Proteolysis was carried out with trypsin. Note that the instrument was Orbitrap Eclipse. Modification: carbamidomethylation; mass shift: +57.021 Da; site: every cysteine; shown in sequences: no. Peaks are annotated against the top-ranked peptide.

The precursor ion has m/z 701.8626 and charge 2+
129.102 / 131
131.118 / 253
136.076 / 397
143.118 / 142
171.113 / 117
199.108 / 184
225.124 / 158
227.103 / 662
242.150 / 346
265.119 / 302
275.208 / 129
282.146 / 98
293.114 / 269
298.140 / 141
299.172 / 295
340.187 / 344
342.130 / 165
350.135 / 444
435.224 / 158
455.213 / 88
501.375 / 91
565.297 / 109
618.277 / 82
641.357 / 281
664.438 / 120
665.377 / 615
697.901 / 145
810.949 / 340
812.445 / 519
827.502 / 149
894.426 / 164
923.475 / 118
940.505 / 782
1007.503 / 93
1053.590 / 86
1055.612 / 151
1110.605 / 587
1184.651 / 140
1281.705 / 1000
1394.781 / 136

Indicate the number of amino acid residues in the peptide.
The peptide has 11 residues.

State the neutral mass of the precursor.
The value is 1401.711 Da, the product of (m/z − 1.00728) and 2.

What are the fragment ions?
y5	665.377
y6 +F	812.445
y7 +Q	940.505
y8 +I	1053.590
y9 +G	1110.605
b2 +YE	293.114
b3 +G	350.135
y7-NH3	923.475
a2	265.119
immonium Y	136.076

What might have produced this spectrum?
YEGIQFPFVFR
Match probability: 99%
Also possible: none found
Probably co-isolated: LQGLAPELPEDLYYLIKK/3 at m/z 701.73, with b2 242.150, y2 275.208, b3 299.172, y4 501.375, y5 664.438, y6 827.502, y8 1055.612, y9 1184.651, y10 1281.705